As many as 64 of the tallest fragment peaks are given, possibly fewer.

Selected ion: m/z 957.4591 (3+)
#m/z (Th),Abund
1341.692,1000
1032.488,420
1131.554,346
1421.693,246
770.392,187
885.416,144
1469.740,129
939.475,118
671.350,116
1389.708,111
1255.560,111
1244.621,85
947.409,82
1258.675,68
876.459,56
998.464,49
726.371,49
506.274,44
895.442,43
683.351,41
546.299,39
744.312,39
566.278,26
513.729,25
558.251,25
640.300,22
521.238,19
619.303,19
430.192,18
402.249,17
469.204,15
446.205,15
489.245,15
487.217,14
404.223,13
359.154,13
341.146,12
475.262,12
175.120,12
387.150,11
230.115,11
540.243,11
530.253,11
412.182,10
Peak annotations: y1+ (175.120), b3+ (230.115), b4-H2O+ (341.146), b4+ (359.154), int EEQ (387.150), y4+ (404.223), b5-H2O+ (412.182), b5+ (430.192), y5+ (475.262), a6+ (530.253), b6-H2O+ (540.243), y6+ (546.299), b6+ (558.251), y11++ (566.278), y13++ (671.350), y7+ (683.351), y14-H2O++ (726.371), b8+ (744.312), y8+ (770.392), y9+ (885.416), y10+ (1032.488), y11+ (1131.554), y12+ (1244.621), b13-NH3+ (1255.560), y13+ (1341.692), y14+ (1469.740)
Best hit: TGAEAQDAQTAVEEQPIVFDSHAASAAR, 0.99
PTMs: none; Calculated monoisotopic mass: 2869.3478 Da; Error: +2.7 ppm; Backbone bonds with an ion: 17 of 27; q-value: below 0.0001; From protein: Cation channel family transporter (BN1205_056900, B9PWQ2); Residues: 184-211; Taxon: Toxoplasma gondii; Neutral mass: 2869.355 Da; Order taken from the database: T1-A3, D7-A8, Q9-E14, S25-A27

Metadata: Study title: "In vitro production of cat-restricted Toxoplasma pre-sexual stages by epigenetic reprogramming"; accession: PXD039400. Species listed for the study: Homo sapiens and Toxoplasma gondii RH. Conditions of this sample: strain: RH AP2XII-1 mAID / AP2XI-2 mAID; material: infected human foreskin fibroblast cells; genotype: AP2XII-1 and AP2XI-2 conditional double knockdown (auxin-inducible degron); treatment: indole-3-acetic acid (AP2 depletion); time: 48 h; medium: DMEM with 10% fetal bovine serum. Protein digestion was performed with trypsin. Measured on Q Exactive HF.